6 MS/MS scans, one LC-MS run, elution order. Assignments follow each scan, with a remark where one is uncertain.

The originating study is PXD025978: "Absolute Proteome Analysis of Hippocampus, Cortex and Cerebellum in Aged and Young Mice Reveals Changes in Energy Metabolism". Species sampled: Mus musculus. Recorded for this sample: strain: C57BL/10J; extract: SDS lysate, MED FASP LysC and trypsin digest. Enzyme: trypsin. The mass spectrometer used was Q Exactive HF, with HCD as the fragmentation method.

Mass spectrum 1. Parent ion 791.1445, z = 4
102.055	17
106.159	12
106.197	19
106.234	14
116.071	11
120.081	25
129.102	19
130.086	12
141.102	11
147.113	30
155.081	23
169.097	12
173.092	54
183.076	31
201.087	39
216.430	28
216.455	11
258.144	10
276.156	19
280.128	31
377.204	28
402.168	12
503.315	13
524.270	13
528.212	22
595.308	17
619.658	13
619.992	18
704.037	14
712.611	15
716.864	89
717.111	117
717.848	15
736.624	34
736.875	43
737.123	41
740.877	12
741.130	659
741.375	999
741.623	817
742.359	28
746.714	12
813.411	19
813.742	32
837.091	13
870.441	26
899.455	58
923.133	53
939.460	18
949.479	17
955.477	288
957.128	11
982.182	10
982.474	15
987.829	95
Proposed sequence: EAPPASTVSGIRPARVVSSTSEEEEAFTEK
ID confidence: probable
Other candidates: none
Chemical formula: C134H217N37O51
Precursor mass error: -1.1 ppm
Bond coverage: 11 of 29
Peak identities: {"147.113": "y1", "276.156": "y2", "377.204": "y3", "524.270": "y4", "595.308": "y5", "870.441": "y24+++", "899.455": "y25+++", "923.133": "y26+++", "955.477": "y27+++", "716.864": "y27++++", "987.829": "y28+++", "741.130": "y28++++", "201.087": "b2", "813.411": "b24+++", "129.102": "y1-H2O", "130.086": "y1-NH3", "258.144": "y2-H2O", "183.076": "b2-H2O", "280.128": "b3-H2O", "102.055": "a1", "173.092": "a2", "120.081": "immonium F", "717.111": "y27++++ isotope", "741.375": "y28++++ isotope", "741.623": "y28++++ 2nd isotope", "813.742": "b24+++ isotope"}

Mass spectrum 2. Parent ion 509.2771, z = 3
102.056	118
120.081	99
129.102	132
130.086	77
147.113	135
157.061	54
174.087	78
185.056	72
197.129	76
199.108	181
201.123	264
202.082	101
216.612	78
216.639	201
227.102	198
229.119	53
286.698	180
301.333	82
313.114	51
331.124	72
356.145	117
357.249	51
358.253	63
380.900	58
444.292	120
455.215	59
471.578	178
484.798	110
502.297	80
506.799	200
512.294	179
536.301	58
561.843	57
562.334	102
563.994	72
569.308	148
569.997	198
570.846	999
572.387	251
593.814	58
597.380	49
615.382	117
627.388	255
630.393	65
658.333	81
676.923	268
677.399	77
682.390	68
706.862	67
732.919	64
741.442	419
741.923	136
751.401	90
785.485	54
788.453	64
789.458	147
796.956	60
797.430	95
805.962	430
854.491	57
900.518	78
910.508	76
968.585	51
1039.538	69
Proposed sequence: LPEDCPQLLRVDK
ID confidence: probable
Other candidates: none
Chemical formula: C66H112N18O21S
Precursor mass error: +8.2 ppm
Bond coverage: 7 of 12
Peak identities: {"147.113": "y1", "630.393": "y5", "968.585": "y8", "484.798": "y8++", "536.301": "y9++", "593.814": "y10++", "658.333": "y11++", "706.862": "y12++", "471.578": "y12+++", "455.215": "b4", "129.102": "y1-H2O", "130.086": "y1-NH3", "102.056": "immonium E"}
Probable co-eluting peptide: LRQNLDGLLNQLK/3 at m/z 508.97, with y4 502.297, b4 512.294, y5 615.382, y7 785.485, b7 797.430, y8 900.518, b8 910.508

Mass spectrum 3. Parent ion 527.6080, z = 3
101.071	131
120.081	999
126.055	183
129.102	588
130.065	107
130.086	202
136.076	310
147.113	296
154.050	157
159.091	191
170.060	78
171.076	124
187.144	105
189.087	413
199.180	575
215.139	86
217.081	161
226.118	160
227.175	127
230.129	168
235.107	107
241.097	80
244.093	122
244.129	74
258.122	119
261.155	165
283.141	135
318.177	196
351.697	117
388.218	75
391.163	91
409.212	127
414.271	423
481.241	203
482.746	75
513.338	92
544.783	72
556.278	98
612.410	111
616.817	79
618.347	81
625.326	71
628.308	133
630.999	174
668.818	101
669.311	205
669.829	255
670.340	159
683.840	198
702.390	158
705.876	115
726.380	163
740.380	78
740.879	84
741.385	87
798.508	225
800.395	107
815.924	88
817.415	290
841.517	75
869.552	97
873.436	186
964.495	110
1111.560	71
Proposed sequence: LQLASWDGCSLFIK
ID confidence: possible
Other candidates: none
Peak identities: {"147.113": "y1", "670.340": "y12++", "129.102": "y1-H2O", "130.086": "y1-NH3", "101.071": "immonium Q", "120.081": "immonium F", "159.091": "immonium W"}
Probable co-eluting peptide: WASVVVPLGK/2 at m/z 528.32, with b2 258.122, y4 414.271, y5 513.338, y6 612.410, y8 798.508

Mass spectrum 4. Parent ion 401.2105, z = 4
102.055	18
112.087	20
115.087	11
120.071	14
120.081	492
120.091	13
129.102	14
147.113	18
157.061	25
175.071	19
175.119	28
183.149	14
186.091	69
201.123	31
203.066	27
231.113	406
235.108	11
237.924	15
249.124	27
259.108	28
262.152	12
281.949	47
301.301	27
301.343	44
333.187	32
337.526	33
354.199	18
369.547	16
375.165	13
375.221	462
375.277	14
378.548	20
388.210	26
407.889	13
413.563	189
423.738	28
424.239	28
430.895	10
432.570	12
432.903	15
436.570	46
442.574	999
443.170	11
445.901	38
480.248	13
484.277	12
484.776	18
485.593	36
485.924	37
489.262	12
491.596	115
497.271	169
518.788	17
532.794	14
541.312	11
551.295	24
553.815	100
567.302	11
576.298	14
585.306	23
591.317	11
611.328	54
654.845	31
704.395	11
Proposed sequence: EFSDIFRRAFASR
ID confidence: confident
Other candidates: none
Chemical formula: C72H108N22O20
Precursor mass error: +1.2 ppm
Bond coverage: 10 of 12
Peak identities: {"175.119": "y1", "262.152": "y2", "333.187": "y3", "551.295": "y5", "354.199": "y6++", "337.526": "y8+++", "375.221": "y9+++", "413.563": "y10+++", "442.574": "y11+++", "491.596": "y12+++", "423.738": "y7-NH3++", "497.271": "y8-NH3++", "553.815": "y9-NH3++", "611.328": "y10-NH3++", "654.845": "y11-NH3++", "259.108": "b2-H2O", "102.055": "a1", "249.124": "a2", "175.071": "internal SD-CO", "203.066": "internal SD", "235.108": "internal FS", "112.087": "immonium R-NH3", "120.081": "immonium F", "424.239": "y7-NH3++ isotope"}

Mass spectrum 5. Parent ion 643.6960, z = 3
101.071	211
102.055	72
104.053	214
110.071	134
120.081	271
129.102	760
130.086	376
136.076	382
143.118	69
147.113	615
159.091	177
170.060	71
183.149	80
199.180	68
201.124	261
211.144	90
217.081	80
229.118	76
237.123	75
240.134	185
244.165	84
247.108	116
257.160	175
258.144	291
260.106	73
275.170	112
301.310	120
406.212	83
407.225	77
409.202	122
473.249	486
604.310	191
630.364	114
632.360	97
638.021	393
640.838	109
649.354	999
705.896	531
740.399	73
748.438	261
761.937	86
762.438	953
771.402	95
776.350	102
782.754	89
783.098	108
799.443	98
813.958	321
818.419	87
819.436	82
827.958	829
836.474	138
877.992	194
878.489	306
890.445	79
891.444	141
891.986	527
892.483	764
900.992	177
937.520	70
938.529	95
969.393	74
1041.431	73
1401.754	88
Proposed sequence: WQLLERRVTDIIMQK
ID confidence: probable
Other candidates: none
Chemical formula: C86H145N25O23S
Precursor mass error: -0.2 ppm
Bond coverage: 6 of 14
Peak identities: {"147.113": "y1", "275.170": "y2", "406.212": "y3", "630.364": "y10++", "649.354": "b10++", "705.896": "b11++", "762.438": "b12++", "827.958": "b13++", "891.986": "b14++", "129.102": "y1-H2O", "130.086": "y1-NH3", "257.160": "y2-H2O", "258.144": "y2-NH3", "640.838": "b10-NH3++", "638.021": "precursor-NH3+++", "201.124": "internal VT", "217.081": "internal TD", "229.118": "internal DI", "260.106": "internal MQ", "101.071": "immonium Q", "102.055": "immonium E", "104.053": "immonium M", "159.091": "immonium W", "892.483": "b14++ isotope"}

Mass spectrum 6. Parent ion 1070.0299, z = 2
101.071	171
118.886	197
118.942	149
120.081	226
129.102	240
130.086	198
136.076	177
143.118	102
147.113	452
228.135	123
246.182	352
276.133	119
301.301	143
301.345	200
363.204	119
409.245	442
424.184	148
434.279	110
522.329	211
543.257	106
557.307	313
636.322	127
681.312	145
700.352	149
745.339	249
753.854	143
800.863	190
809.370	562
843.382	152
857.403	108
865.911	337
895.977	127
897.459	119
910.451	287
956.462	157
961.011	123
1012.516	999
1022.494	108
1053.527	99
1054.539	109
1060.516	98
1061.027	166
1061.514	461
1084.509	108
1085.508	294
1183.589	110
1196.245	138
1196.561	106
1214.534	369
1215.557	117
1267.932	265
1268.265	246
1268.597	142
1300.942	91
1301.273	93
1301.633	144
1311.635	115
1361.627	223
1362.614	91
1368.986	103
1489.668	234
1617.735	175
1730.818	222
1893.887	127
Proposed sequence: DCPSGRLNLEEFQQLYVK
ID confidence: confident
Other candidates: none
Chemical formula: C94H147N25O30S
Precursor mass error: -0.7 ppm
Bond coverage: 11 of 17
Peak identities: {"147.113": "y1", "246.182": "y2", "409.245": "y3", "522.329": "y4", "1183.589": "y9", "961.011": "y16++", "1012.516": "y17++", "843.382": "b8", "956.462": "b9", "1085.508": "b10", "543.257": "b10++", "1361.627": "b12", "681.312": "b12++", "1489.668": "b13", "745.339": "b13++", "1617.735": "b14", "809.370": "b14++", "1730.818": "b15", "865.911": "b15++", "1893.887": "b16", "129.102": "y1-H2O", "130.086": "y1-NH3", "800.863": "b14-NH3++", "857.403": "b15-NH3++", "1061.027": "precursor-H2O++", "1061.514": "precursor-NH3++", "228.135": "internal LN", "276.133": "internal FQ", "101.071": "immonium Q", "120.081": "immonium F", "136.076": "immonium Y"}